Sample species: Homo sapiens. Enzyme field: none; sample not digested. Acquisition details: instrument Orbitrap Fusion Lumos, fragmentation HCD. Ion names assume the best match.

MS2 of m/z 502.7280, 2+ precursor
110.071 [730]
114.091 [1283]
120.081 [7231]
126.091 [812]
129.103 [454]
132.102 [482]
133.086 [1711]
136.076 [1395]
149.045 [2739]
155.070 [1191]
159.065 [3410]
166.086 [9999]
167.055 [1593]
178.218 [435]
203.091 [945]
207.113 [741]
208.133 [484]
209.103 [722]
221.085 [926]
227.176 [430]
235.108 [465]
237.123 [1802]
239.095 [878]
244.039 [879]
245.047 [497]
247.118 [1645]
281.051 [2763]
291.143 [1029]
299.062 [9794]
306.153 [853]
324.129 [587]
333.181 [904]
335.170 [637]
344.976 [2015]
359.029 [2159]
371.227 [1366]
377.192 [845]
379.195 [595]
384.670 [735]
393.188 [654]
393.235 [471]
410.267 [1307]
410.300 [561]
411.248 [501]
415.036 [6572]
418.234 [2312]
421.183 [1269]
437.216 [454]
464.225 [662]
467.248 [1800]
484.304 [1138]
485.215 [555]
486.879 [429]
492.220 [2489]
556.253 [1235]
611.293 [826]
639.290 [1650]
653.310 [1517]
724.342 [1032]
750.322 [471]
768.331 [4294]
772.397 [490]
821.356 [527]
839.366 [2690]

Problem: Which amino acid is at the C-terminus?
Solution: That is phenylalanine (F).

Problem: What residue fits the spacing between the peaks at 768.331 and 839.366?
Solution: Subtraction gives 71.035, which matches the residue mass of alanine (A) (71.037).

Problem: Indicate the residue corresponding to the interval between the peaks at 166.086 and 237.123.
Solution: The difference is 71.037, which corresponds to alanine (A), residue mass 71.037.

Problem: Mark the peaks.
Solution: 110.071 Imm-H | 120.081 Imm-F | 166.086 y_1 | 237.123 y_2 | 377.192 PAHA internal | 384.670 b_7(2+) | 393.188 a_4 | 421.183 b_4 | 464.225 a_5 | 485.215 HAFE internal | 492.220 b_5 | 611.293 a_6 | 639.290 b_6 | 750.322 b_7-H2O | 768.331 b_7 | 821.356 b_8-H2O | 839.366 b_8

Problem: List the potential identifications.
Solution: DPAHAFEAF
Reliability: high
Close rivals: none

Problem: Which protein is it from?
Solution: Serine/threonine-protein kinase SIK2 (SIK2, Q9H0K1), residues 465 to 473.

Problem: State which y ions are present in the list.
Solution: y1 and y2.

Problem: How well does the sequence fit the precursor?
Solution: Theoretical m/z 502.7272; mass error +1.5 ppm.